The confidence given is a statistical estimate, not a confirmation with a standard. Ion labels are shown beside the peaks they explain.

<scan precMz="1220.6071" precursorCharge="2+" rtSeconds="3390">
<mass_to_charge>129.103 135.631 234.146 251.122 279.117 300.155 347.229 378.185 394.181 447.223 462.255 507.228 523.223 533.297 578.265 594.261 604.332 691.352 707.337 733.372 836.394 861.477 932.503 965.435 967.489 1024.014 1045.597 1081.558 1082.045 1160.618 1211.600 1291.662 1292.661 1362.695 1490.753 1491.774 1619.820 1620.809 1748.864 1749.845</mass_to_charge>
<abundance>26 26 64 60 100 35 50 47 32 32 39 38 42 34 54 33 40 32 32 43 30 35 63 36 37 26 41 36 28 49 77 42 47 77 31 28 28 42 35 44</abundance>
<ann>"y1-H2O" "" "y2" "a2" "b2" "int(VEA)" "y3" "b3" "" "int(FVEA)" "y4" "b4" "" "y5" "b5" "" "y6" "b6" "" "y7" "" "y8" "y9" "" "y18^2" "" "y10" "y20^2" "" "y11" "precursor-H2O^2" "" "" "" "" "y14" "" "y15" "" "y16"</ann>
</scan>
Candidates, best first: {"MFVEALEEIAM[Oxidation]DIAKEAADLSK": "85%", "M[Oxidation]FVEALEEIAMDIAKEAADLSK": "15%"}
Same sequence; the site is what is uncertain.
Modifications: oxidation on M11 | Bond coverage: 17 of 21 | Source protein: Archaeal histone A (HMmA, Q6M085) | Protein positions: 28-49 | Taxon: Methanococcus maripaludis | Neutral mass: 2439.200 Da

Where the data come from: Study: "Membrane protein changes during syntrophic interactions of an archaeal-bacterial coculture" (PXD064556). The study covers Nitratidesulfovibrio vulgaris str. Hildenborough and Methanococcus maripaludis S2. The sample: treatment: monoculture; material: whole cells; medium: CCMA medium, anaerobic, 37 °C; time: stationary phase. The peptides result from digestion with trypsin. Note that the data were acquired on Orbitrap Exploris 480 with HCD fragmentation.